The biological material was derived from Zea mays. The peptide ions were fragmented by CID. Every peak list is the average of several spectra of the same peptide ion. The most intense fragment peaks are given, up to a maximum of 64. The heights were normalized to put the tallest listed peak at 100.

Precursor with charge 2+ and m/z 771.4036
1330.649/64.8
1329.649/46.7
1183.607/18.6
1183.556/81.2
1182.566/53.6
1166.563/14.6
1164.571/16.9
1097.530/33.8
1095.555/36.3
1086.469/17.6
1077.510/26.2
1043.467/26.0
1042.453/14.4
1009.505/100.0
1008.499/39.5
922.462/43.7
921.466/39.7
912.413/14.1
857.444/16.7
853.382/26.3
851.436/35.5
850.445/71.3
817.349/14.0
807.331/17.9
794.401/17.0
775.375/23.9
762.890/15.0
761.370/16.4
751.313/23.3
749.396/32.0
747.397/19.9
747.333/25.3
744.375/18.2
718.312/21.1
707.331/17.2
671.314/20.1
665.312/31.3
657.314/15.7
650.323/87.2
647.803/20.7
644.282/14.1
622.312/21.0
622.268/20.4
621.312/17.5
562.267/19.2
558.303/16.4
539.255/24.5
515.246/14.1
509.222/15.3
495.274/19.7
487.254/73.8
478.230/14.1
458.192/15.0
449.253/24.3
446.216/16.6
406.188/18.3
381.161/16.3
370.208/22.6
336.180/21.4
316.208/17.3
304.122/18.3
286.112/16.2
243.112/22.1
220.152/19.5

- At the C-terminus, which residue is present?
  Residue: lysine (K).

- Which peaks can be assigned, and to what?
  487.25 y4
650.32 y5 +Y
749.40 y6 +V
850.45 y7 +T
921.47 y8 +A
1008.50 y9 +S
1095.56 y10 +S
1182.57 y11 +S
1329.65 y12 +F
665.31 y12^2
621.31 b6
1077.51 y10-H2O
539.26 y10-H2O^2
1164.57 y11-H2O
775.38 b8-H2O
762.89 p-NH3^2
851.44 y7 13C
922.46 y8 13C
1330.65 y12 13C

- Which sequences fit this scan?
  #1 LVFSSSATVYGWPK 99%

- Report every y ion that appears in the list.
  y4, y5, y6, y7, y8, y9, y10, y11 and y12.

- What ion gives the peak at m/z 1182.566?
  m/z 1182.566 = y11; the last 11 residues (SSSATVYGWPK), charge 1+.